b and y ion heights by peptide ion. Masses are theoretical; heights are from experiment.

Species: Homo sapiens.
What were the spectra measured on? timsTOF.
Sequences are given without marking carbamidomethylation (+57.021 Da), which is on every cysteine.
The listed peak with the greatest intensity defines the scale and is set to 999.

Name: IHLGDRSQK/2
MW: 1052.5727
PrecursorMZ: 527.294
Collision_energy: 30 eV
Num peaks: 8
251.150 618 b(2)
364.234 999 b(3)
518.305 467 y(4)
633.331 451 y(5)
690.353 274 y(6)
803.437 666 y(7)
907.474 177 b(8)
940.496 489 y(8)

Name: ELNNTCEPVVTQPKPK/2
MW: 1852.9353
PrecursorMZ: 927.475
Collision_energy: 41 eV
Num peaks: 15
357.177 792 b(3)
469.313 999 y(4)
471.220 481 b(4)
572.267 358 b(5)
597.372 707 y(5)
698.420 481 y(6)
732.298 481 b(6)
797.488 490 y(7)
861.341 292 b(7)
993.609 763 y(9)
1122.652 754 y(10)
1257.578 405 b(11)
1282.682 763 y(11)
1385.637 368 b(12)
1497.773 349 y(13)

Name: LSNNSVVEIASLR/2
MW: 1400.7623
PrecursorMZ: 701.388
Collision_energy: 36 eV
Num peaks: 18
288.203 416 y(2)
375.235 373 y(3)
429.209 491 b(4)
446.272 723 y(4)
516.241 383 b(5)
559.356 999 y(5)
615.310 545 b(6)
688.399 713 y(6)
714.378 238 b(7)
787.467 880 y(7)
843.421 302 b(8)
886.536 232 y(8)
956.505 254 b(9)
973.568 297 y(9)
1027.542 184 b(10)
1087.611 313 y(10)
1201.654 340 y(11)
1288.686 464 y(12)

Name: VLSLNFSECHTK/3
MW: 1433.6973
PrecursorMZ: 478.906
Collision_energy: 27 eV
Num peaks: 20
248.160 201 y(2)
273.129 532 y(4)++
300.192 210 b(3)
385.219 254 y(3)
454.700 325 y(7)++
511.722 594 y(8)++
527.319 257 b(5)
545.250 245 y(4)
568.264 532 y(9)++
594.279 680 b(10)++
611.780 712 y(10)++
668.322 260 y(11)++
674.293 248 y(5)
674.387 136 b(6)
761.325 999 y(6)
761.419 115 b(7)
908.393 216 y(7)
1022.436 328 y(8)
1135.520 284 y(9)
1222.552 177 y(10)

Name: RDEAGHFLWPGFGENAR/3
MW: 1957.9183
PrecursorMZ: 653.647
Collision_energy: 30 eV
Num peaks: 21
272.135 392 b(2)
273.635 583 y(5)++
333.651 563 b(6)++
407.186 469 b(7)++
424.206 660 y(8)++
463.728 557 b(8)++
529.237 386 b(5)
546.263 245 y(5)
556.767 999 b(9)++
605.294 533 b(10)++
666.295 124 b(6)
693.331 134 y(6)
750.353 101 y(7)
813.364 154 b(7)
844.402 258 y(15)++
847.406 329 y(8)
926.448 238 b(8)
1033.485 181 y(9)
1112.527 369 b(9)
1146.569 161 y(10)
1293.637 141 y(11)

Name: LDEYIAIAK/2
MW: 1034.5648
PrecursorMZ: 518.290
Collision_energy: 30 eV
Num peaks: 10
331.234 568 y(3)
358.161 252 b(3)
402.271 576 y(4)
515.355 999 y(5)
521.224 364 b(4)
634.308 286 b(5)
678.419 293 y(6)
807.461 175 y(7)
818.429 171 b(7)
922.488 884 y(8)

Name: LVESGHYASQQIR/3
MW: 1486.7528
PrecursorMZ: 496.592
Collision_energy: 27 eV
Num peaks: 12
288.203 549 y(2)
530.270 865 y(9)++
573.786 663 y(10)++
623.315 292 b(6)
631.352 623 y(5)
638.307 999 y(11)++
687.842 361 y(12)++
702.389 232 y(6)
865.453 247 y(7)
1059.533 336 y(9)
1146.565 208 y(10)
1200.564 272 b(11)